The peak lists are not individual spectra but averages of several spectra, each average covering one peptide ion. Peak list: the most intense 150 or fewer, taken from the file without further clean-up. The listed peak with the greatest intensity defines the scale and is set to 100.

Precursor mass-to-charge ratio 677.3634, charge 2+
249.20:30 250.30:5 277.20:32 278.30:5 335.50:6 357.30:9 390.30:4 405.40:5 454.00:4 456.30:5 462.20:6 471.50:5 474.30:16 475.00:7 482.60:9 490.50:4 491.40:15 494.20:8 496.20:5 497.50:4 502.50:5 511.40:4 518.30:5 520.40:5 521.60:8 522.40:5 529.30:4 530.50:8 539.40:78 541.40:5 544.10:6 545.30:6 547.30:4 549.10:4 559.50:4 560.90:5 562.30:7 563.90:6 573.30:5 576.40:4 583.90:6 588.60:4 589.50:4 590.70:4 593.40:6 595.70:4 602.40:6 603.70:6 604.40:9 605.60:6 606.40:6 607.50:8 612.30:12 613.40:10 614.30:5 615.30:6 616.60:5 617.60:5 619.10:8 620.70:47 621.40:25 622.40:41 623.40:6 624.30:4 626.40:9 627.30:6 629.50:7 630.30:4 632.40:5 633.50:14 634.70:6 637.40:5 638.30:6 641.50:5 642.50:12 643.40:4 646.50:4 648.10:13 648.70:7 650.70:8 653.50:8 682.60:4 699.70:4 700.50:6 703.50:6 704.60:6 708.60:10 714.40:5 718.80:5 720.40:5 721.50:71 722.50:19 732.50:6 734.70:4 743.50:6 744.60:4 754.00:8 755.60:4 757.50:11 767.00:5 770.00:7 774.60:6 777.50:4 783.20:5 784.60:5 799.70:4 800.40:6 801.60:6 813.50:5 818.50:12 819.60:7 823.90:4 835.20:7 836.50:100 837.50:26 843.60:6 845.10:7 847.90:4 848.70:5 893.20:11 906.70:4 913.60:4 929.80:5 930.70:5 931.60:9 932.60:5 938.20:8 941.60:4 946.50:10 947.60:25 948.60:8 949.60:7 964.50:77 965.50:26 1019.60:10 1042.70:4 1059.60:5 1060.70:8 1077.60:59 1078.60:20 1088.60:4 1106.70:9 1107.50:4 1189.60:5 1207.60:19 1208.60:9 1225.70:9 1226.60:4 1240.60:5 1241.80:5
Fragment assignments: 249.20 a2; 277.20 b2; 390.30 b3; 474.30 y4-NH3; 491.40 y4; 518.30 b4; 530.50 y9-H2O(2+); 539.40 y9(2+); 604.40 y5-H2O or b10(2+); 620.70 y10(2+); 622.40 y5; 623.40 y5 iso1; 633.50 b5; 703.50 y6-H2O; 714.40 b6-H2O; 721.50 y6; 722.50 y6 iso1; 732.50 b6; 818.50 y7-H2O; 819.60 y7-H2O iso1; 836.50 y7; 837.50 y7 iso1; 946.50 y8-H2O; 964.50 y8; 965.50 y8 iso1; 1019.60 b8; 1059.60 y9-H2O; 1077.60 y9; 1078.60 y9 iso1; 1088.60 b9-H2O; 1106.70 b9; 1107.50 b9 iso1; 1207.60 b10; 1208.60 b10 iso1
Best match: IYIQDVMRSTK
Confidence: 0.99
Modifications: none
Formula: C59H100N16O18S
Cleavages seen: 10 of 10

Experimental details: Sampled organism(s): Schizosaccharomyces pombe. Fragment ions were generated by CID. Fragment tolerance: 0.5 m/z.